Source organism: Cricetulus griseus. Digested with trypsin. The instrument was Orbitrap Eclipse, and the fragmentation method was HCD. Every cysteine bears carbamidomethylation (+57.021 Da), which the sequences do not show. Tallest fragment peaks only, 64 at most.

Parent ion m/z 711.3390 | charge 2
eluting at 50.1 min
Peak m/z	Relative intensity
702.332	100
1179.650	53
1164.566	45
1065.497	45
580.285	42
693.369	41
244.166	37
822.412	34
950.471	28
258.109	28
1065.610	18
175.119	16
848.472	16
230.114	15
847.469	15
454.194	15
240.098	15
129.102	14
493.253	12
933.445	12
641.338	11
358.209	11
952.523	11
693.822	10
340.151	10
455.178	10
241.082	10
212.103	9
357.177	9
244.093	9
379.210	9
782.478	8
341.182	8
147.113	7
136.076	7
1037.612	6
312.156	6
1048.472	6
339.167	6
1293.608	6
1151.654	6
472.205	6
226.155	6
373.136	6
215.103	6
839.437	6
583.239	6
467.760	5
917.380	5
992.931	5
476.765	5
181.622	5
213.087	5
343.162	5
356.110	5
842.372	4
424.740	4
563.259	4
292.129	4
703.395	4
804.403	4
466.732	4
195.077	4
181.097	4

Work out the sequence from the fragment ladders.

Precursor m/z 711.3390, charge 2+, neutral mass 1420.663 Da.

Here is the y series, read from the C-terminus and starting from water plus a proton (19.018):
y1 175.119: +156.101 = R
y3 379.210: +204.091 = a gap, perhaps F + G
y4 493.253: +114.043 = N
y5 580.285: +87.032 = S
y6 693.369: +113.084 = L/I
y7 822.412: +129.043 = E
y8 950.471: +128.059 = Q
y9 1065.497: +115.026 = D
y10 1164.566: +99.069 = V
y11 1293.608: +129.042 = E
Taking the last y ion from MH+ leaves 128.06 = Q

Here is the b series, read from the N-terminus and starting from a proton (1.007):
b2 258.109: +257.102 = a gap, perhaps A + W, or C(+57.02) + P, or E + Q
b3 357.177: +99.068 = V
b4 472.205: +115.028 = D

Result: QEVDQELSN<204.091>R, incomplete where a mass is shown. L = Leu or Ile.

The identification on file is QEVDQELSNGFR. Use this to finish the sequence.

Gap 204.091 -> GF (204.090)
The peptide's calculated mass is 1420.658 Da.

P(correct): 99%
Fragment assignments: 702.332 prec-H2O^2, 1164.566 y10, 1065.497 y9, 580.285 y5, 693.369 y6, 822.412 y7, 950.471 y8, 258.109 b2, 175.119 y1, 230.114 a2, 454.194 b4-H2O, 240.098 b2-H2O, 493.253 y4, 933.445 y8-NH3, 340.151 b3-NH3, 455.178 b4-NH3, 241.082 b2-NH3, 357.177 b3, 244.093 int. DQ, 379.210 y3, 1048.472 y9-NH3, 339.167 b3-H2O, 1293.608 y11, 472.205 b4, 373.136 int. DQE, 215.103 int. VD, 583.239 b5-NH3, 343.162 int. VDQ, 563.259 y5-NH3, 804.403 y7-H2O, 466.732 y8-H2O^2
Likely interfering peptide: GRDQALPTLLNPK (2+, m/z 711.91): 147.113 y1, 244.166 y2, 358.209 y3, 641.338 b6, 782.478 y7, 839.437 b8, 952.523 b9, 1065.610 b10, 1179.650 b11